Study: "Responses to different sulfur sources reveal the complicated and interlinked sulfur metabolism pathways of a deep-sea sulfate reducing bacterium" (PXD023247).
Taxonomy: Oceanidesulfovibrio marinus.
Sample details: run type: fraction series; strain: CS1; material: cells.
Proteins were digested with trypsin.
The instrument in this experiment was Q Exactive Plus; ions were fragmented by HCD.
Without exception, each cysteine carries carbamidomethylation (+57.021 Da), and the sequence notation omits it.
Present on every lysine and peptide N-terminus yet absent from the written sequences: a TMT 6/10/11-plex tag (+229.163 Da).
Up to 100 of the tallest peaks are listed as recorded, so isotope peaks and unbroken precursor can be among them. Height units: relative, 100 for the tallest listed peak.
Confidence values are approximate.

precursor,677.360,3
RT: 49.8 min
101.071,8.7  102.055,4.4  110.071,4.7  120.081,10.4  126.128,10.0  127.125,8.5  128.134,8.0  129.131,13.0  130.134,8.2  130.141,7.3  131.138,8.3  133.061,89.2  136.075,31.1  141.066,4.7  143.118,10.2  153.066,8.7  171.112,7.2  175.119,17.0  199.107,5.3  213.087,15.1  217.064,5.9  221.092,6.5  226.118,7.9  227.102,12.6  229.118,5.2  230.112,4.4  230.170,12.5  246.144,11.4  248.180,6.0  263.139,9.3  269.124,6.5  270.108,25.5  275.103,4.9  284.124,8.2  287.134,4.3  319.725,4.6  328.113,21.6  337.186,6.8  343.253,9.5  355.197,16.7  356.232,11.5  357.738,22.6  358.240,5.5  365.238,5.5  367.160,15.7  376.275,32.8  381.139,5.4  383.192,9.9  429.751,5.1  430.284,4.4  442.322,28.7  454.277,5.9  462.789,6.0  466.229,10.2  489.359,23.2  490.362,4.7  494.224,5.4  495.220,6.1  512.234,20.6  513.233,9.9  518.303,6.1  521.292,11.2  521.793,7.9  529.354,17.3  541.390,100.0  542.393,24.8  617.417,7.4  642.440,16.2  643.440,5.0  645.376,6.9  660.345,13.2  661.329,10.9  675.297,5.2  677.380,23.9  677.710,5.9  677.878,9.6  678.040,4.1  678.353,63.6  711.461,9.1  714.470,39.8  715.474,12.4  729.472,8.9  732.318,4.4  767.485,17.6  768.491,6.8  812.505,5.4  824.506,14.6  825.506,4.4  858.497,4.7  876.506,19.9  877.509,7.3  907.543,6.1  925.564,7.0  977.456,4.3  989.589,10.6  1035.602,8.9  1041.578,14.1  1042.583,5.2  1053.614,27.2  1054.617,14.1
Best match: LVVPEGTQPDGLEYGLN
P(correct): 99%
Could also be: none found
Intensity explained: 46%; Backbone bonds with an ion: 9 of 16; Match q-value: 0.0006; Source protein: Bacteriocin (DQK91_03030, A0A6P1ZMJ8); Location: 55-71; Cleavage: one end was not made by the enzyme
Annotated peaks: 541.390 is b3; 133.061 is y1; 136.075 is immonium Y; 442.322 is b2; 1053.614 is b8; 270.108 is PDG internal; 542.393 is b3+i; 512.234 is PDGLE internal; 767.485 is b5; 824.506 is b6; 1054.617 is b8+i; 129.131 is tag reporter; 230.170 is intact tag; 246.144 is y2; 466.229 is y4; 126.128 is tag reporter; 383.192 is VPEG internal; 513.233 is PEGTQ internal; 343.253 is b1; 1035.602 is b8-H2O; 101.071 is immonium Q; 127.125 is tag reporter; 131.138 is tag reporter; 130.134 is tag reporter; 284.124 is PEG internal; 128.134 is tag reporter; 130.141 is tag reporter; 768.491 is b5+i; 269.124 is GTQ-H2O internal; 907.543 is b7-H2O; 229.118 is y2-NH3; 675.297 is PDGLEY internal; 102.055 is immonium E; 825.506 is b6+i; 287.134 is GTQ internal; 977.456 is y9